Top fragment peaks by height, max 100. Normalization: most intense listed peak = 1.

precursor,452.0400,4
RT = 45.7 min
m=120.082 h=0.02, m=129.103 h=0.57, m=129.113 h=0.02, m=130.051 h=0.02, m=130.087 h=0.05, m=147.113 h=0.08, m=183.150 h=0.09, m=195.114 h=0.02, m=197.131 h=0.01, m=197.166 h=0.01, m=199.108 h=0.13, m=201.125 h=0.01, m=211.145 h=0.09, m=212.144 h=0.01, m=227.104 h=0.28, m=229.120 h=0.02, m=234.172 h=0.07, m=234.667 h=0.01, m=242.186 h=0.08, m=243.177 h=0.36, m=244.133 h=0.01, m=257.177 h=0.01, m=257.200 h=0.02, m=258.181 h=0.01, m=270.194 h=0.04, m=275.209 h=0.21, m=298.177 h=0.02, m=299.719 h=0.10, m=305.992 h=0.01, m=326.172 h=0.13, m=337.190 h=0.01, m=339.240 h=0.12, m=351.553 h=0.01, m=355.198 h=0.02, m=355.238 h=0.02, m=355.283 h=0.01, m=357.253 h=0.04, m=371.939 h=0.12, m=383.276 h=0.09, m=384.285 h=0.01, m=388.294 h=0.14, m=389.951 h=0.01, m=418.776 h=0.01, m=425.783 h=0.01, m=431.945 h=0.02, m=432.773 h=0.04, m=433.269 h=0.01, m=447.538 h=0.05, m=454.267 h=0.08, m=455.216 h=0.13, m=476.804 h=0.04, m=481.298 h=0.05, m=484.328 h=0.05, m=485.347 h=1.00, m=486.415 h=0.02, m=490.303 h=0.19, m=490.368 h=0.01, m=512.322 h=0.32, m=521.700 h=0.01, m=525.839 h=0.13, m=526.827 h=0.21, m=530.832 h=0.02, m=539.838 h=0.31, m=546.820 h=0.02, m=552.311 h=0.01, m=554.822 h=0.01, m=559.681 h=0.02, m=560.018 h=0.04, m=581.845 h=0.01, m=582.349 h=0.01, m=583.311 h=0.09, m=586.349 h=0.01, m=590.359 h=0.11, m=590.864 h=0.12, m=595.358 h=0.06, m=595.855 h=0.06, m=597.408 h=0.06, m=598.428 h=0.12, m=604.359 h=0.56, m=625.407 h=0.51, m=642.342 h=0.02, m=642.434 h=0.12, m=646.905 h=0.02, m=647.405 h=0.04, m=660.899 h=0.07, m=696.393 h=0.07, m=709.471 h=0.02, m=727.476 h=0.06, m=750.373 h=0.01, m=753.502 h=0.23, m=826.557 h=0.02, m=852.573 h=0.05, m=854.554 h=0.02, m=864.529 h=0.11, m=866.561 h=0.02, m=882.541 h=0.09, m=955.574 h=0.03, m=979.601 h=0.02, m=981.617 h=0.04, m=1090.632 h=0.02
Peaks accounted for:
m/z 147.113: y1
m/z 275.209: y2
m/z 388.294: y3
m/z 485.347: y4
m/z 243.177: y4(2+)
m/z 598.428: y5
m/z 299.719: y5(2+)
m/z 727.476: y6
m/z 526.827: y9(2+)
m/z 351.553: y9(3+)
m/z 590.864: y10(2+)
m/z 431.945: y11(3+)
m/z 270.194: b2
m/z 383.276: b3
m/z 512.322: b4
m/z 625.407: b5
m/z 753.502: b6
m/z 425.783: b7(2+)
m/z 979.601: b8
m/z 490.303: b8(2+)
m/z 539.838: b9(2+)
m/z 604.359: b10(2+)
m/z 660.899: b11(2+)
m/z 129.103: y1-18
m/z 130.087: y1-17
m/z 257.200: y2-18
m/z 258.181: y2-17
m/z 234.667: y4-17(2+)
m/z 709.471: y6-18
m/z 355.238: y6-18(2+)
m/z 481.298: b8-18(2+)
m/z 530.832: b9-18(2+)
m/z 595.358: b10-18(2+)
m/z 129.113: a1
m/z 355.283: a3
m/z 484.328: a4
m/z 597.408: a5
m/z 447.538: precursor-18(4+)
m/z 183.150: LP-28 internal
m/z 199.108: PE-28 internal
m/z 201.125: EV-28 internal
m/z 211.145: LP internal
m/z 227.104: PE internal
m/z 229.120: EV internal
m/z 242.186: IK internal
m/z 326.172: PEV internal
m/z 337.190: KPE-18 internal
m/z 339.240: IKP internal
m/z 355.198: KPE internal
m/z 454.267: KPEV internal
m/z 455.216: PEVE internal
m/z 595.855: b10-18(2+)+i
Possible identities: {"RLLEIKPEVELPLKK": "near certain"}
Elemental formula: C84H149N21O22
Bond coverage: 13 of 14
Protein match: Zinc finger protein DPF3 (DPF3, Q92784)
Residues: 94-108
Observed mass: 1804.131 Da

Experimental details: Taxon: Homo sapiens. Peptides were fragmented with HCD.